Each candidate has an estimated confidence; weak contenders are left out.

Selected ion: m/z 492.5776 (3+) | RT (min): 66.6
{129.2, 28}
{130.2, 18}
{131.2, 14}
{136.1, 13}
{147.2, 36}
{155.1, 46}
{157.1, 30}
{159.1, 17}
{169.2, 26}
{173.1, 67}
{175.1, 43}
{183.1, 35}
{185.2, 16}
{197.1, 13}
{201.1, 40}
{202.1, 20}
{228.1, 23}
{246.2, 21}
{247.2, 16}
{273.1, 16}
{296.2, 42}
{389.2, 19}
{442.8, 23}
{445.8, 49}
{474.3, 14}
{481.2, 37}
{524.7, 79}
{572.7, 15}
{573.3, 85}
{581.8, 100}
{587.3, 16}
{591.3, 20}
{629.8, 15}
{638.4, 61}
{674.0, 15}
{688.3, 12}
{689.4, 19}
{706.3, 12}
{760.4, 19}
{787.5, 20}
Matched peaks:
* 157.1 = y_1-H2O
* 173.1 = a_2
* 175.1 = y_1
* 183.1 = b_2-H2O
* 201.1 = b_2
* 296.2 = b_3-H2O or y_4^2+
* 389.2 = y_6^2+
* 445.8 = y_7^2+
* 481.2 = y_8^2+
* 524.7 = y_9^2+
* 573.3 = b_11^2+
* 581.8 = y_10^2+
* 591.3 = y_4
* 638.4 = y_11^2+
* 674.0 = y_12^2+
* 688.3 = y_5-H2O
* 689.4 = y_5-NH3
* 706.3 = y_5
Candidate peptides:
1) EALNSALADEMRR (99%)
Monoisotopic mass: 1474.7198 Da
Mass error: -6.0 ppm
Backbone bonds with an ion: 11 of 12
Source protein: Pyruvate dehydrogenase E1 component subunit beta (AB1Y20_019886, A0AB34JWF9)
Observed mass: 1474.711 Da

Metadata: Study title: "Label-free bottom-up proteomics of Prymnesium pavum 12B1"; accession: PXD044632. The sample derives from Prymnesium parvum. The sample: strain: 12B1; material: lyophilized cell pellet; extract: tryptic peptides (urea/SDS lysate). Proteins were subjected to digestion with trypsin. Measured on Orbitrap Fusion (HCD). Fragment m/z values are accurate only to about 0.5.